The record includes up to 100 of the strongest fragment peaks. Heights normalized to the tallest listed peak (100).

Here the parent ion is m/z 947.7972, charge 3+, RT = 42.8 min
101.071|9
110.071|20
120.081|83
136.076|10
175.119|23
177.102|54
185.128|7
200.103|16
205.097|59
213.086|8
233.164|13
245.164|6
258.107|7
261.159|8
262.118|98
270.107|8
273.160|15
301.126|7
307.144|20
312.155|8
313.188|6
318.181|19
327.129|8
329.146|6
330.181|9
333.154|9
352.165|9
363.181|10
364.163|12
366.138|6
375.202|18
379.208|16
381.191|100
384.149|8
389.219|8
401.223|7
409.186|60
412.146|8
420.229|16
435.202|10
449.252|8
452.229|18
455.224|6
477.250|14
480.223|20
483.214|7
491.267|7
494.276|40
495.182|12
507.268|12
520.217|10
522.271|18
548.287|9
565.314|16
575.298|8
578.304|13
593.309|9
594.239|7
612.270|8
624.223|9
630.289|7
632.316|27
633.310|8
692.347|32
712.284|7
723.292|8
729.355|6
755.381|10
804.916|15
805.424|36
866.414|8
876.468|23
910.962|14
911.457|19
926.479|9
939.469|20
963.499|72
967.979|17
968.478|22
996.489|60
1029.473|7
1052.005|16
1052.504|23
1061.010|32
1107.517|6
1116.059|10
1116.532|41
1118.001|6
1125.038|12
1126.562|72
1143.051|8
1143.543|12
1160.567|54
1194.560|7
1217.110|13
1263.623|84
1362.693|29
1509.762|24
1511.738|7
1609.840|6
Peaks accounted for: immonium Q at 101.071; immonium H at 110.071; immonium F at 120.081; immonium Y at 136.076; y1 at 175.119; a2 at 177.102; internal IA at 185.128; internal AQ at 200.103; b2 at 205.097; internal PD at 213.086; internal FI-CO at 233.164; internal QE at 258.107; internal FI at 261.159; b3 at 262.118; internal GPD at 270.107; internal PDV at 312.155; internal IAQ at 313.188; internal GFI at 318.181; internal GGPD at 327.129; internal AQE at 329.146; internal QGF at 333.154; internal FGF at 352.165; y3 at 379.208; a4 at 381.191; internal GFIA at 389.219; b4 at 409.186; a5 at 494.276; y4 at 507.268; b5 at 522.271; a6 at 565.314; b6-H2O at 575.298; y5 at 578.304; b6 at 593.309; y11^2+ at 632.316; y6 at 692.347; y13^2+ at 755.381; y14^2+ at 804.916; y7 at 805.424; y8 at 876.468; y16^2+ at 910.962; y16^2+ 13C at 911.457; y17^2+ at 939.469; y9 at 963.499; y18^2+ at 967.979; y18^2+ 13C at 968.478; y19^2+ at 996.489; y20-H2O^2+ at 1052.005; y20-NH3^2+ at 1052.504; y20^2+ at 1061.010; y21-NH3^2+ at 1116.532; y21^2+ at 1125.038; y10 at 1126.562; y22^2+ at 1160.567; y23^2+ at 1217.110; y11 at 1263.623; y12 at 1362.693; y13 at 1509.762
Rank 1: GFGFIAQEGGGPDVFVHYSAINAQGFR (0.99)
PTMs: none | Formula: C131H185N35O37 | Share of listed intensity explained: 79% | Cleavages seen: 23 of 26 | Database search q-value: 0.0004 | Source protein: Cold shock protein (scoF2, Q9L0T9) | Protein positions: 14-40

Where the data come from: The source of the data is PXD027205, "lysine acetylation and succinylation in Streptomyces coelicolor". The analysed material came from Streptomyces coelicolor. Protease for the digest: trypsin. Spectra were acquired by HCD fragmentation; the instrument was Q Exactive HF-X.